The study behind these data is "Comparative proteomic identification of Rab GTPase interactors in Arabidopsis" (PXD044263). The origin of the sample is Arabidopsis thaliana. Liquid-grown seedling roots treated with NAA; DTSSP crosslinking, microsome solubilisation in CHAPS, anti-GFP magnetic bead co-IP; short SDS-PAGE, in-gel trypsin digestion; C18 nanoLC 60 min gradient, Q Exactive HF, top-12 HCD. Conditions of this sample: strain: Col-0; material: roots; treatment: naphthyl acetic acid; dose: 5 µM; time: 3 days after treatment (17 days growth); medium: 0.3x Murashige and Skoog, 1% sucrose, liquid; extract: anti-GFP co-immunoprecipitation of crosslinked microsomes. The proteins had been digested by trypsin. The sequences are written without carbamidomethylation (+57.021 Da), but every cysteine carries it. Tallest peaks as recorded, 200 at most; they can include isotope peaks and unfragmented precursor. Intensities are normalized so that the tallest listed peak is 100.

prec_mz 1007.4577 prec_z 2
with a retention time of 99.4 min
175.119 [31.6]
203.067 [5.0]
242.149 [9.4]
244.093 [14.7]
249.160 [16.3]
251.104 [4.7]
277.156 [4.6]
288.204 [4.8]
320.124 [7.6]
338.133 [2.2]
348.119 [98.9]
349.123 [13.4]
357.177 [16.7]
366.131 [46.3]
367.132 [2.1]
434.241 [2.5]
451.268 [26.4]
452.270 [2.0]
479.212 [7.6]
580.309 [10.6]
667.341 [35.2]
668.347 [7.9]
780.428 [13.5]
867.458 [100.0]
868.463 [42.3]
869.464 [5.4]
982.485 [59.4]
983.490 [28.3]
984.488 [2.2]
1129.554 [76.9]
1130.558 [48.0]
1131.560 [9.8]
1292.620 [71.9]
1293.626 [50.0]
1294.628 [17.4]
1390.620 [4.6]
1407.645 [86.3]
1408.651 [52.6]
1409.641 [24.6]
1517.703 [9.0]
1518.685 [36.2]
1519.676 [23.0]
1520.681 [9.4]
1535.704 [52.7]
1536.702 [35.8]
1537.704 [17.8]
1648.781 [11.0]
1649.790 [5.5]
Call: DSYLQDYFDSLSEYLR
ID confidence: 99%
Other candidates: nothing close
Molecular formula: C91H128N20O32
Monoisotopic mass: 2012.9004 Da
Matched intensity: 97%
Bond coverage: 14 of 15
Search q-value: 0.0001
Stretches of unproven order: D1-S2
Peak labels:
m/z 175.119: y1 +R
m/z 288.204: y2 +L
m/z 451.268: y3 +Y
m/z 580.309: y4 +E
m/z 667.341: y5 +S
m/z 780.428: y6 +L
m/z 867.458: y7 +S
m/z 982.485: y8 +D
m/z 1129.554: y9 +F
m/z 1292.620: y10 +Y
m/z 1407.645: y11 +D
m/z 1535.704: y12 +Q
m/z 1648.781: y13 +L
m/z 203.067: b2 +DS
m/z 366.131: b3 +Y
m/z 479.212: b4 +L
m/z 434.241: y3-NH3
m/z 1390.620: y11-NH3
m/z 1517.703: y12-H2O
m/z 1518.685: y12-NH3
m/z 348.119: b3-H2O
m/z 338.133: a3
m/z 242.149: internal-LQ
m/z 244.093: internal-QD
m/z 249.160: internal-YL-CO
m/z 251.104: internal-SY
m/z 277.156: internal-YL
m/z 357.177: internal-LQD
m/z 349.123: b3-H2O M+1
m/z 367.132: b3 M+1
m/z 452.270: y3 M+1
m/z 668.347: y5 M+1
m/z 868.463: y7 M+1
m/z 869.464: y7 M+2
m/z 983.490: y8 M+1
m/z 984.488: y8 M+2
m/z 1130.558: y9 M+1
m/z 1131.560: y9 M+2
m/z 1293.626: y10 M+1
m/z 1294.628: y10 M+2
m/z 1408.651: y11 M+1
m/z 1519.676: y12-NH3 M+1
m/z 1520.681: y12-NH3 M+2
m/z 1536.702: y12 M+1
m/z 1537.704: y12 M+2
m/z 1649.790: y13 M+1